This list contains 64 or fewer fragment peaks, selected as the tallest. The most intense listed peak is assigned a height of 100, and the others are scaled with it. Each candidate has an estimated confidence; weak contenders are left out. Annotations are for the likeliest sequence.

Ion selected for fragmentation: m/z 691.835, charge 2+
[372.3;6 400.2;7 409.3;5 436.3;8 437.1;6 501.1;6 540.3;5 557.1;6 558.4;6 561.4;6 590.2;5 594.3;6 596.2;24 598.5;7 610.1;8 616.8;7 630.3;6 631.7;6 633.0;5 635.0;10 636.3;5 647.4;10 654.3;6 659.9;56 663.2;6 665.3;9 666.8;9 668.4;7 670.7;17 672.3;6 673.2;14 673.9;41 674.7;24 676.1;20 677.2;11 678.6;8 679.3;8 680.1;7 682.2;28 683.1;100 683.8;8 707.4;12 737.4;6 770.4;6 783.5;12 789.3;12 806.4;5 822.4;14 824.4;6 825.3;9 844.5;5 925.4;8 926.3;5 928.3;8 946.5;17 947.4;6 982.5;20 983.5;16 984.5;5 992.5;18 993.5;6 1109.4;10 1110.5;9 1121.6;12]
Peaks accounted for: 409.3: y3; 594.3: y5; 635.0: y11^2; 683.1: p-H2O^2; 707.4: y6; 789.3: b7; 822.4: y7; 946.5: a9; 992.5: y9; 993.5: y9 isotope; 1121.6: y10 or b10
Possible identities:
- NFEGLDLGKM[Oxidation]DK	99%
PTMs: oxidation on M10
Elemental formula: C59H95N15O21S
Share of listed intensity explained: 28%
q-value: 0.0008
Measured neutral mass: 1381.655 Da
Stretches of unproven order: F2-E3, G4-L5, G8-K9, M10-K12

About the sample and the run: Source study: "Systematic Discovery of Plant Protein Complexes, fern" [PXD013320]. Species sampled: Ceratopteris richardii. Recorded for this sample: run type: fraction series; material: frond extract; extract: native extract, size exclusion chromatography. Proteolysis: trypsin. Data were collected on Orbitrap Fusion. MS2 resolution: low (0.5 m/z tolerance).